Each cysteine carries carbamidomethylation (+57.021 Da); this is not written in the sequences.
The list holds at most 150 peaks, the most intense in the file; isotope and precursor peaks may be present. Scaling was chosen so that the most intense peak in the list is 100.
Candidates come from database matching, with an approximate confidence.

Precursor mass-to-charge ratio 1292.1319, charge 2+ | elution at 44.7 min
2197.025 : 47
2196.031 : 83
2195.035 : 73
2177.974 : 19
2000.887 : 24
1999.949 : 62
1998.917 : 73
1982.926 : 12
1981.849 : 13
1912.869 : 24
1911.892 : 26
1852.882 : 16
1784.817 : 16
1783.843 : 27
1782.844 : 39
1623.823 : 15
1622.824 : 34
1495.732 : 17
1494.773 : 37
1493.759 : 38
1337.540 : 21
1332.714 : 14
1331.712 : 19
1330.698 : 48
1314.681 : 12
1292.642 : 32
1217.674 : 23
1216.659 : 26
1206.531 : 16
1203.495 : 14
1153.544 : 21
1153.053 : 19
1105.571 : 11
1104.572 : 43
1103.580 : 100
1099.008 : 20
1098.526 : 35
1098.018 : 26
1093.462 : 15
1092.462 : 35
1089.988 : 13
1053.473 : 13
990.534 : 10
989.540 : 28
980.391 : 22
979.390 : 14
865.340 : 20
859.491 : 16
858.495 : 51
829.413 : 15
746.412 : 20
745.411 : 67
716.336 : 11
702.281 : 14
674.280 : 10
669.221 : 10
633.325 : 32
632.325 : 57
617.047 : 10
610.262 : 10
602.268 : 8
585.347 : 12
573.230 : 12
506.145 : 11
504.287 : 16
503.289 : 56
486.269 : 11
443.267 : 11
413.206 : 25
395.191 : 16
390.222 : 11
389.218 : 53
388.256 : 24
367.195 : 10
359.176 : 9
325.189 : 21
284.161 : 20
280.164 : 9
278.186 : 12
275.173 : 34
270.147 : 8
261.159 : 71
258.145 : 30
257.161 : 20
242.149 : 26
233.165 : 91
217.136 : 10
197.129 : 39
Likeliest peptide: FLQPVSECEYNINMLLEDIQK
Estimated probability: 99%
Runners-up: none in contention
Modified residues: only the fixed ones
Elemental formula: C114H179N27O37S2
Calculated mass: 2582.2397 Da
Mass error: +3.7 ppm
Cleavages seen: 18 of 20
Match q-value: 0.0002
Precursor neutral mass: 2582.249 Da
Order taken from the database: F1-L2, Q20-K21
Interpreted peaks: internal-PV (197.129); a2 (233.165); internal-LQ (242.149); y2-H2O (257.161); y2-NH3 (258.145); b2 (261.159); y2 (275.173); internal-PVS (284.161); internal-QPV (325.189); internal-INM (359.176); y3 (388.256); b3 (389.218); b3 M+1 (390.222); internal-PVSE (413.206); b4 (486.269); y4 (503.289); internal-PVSEC (573.230); b5 (585.347); y5 (632.325); y5 M+1 (633.325); internal-PVSECE (702.281); y6 (745.411); y6 M+1 (746.412); y7 (858.495); y7 M+1 (859.491); y8 (989.540); y18++ (1098.018); y18++ M+1 (1098.526); y9 (1103.580); y19-H2O++ (1153.053); y10 (1216.659); y11 (1330.698); y11 M+1 (1331.712); y11 M+2 (1332.714); y12 (1493.759); y12 M+1 (1494.773); y13 (1622.824); y13 M+1 (1623.823); y14 (1782.844); y14 M+1 (1783.843); y15 (1911.892); y16-NH3 (1981.849); y16 (1998.917); b18-H2O (2177.974); y18 (2195.035); y18 M+1 (2196.031); y18 M+2 (2197.025)

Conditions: The proteins had been digested by trypsin. The spectra were recorded with HCD fragmentation.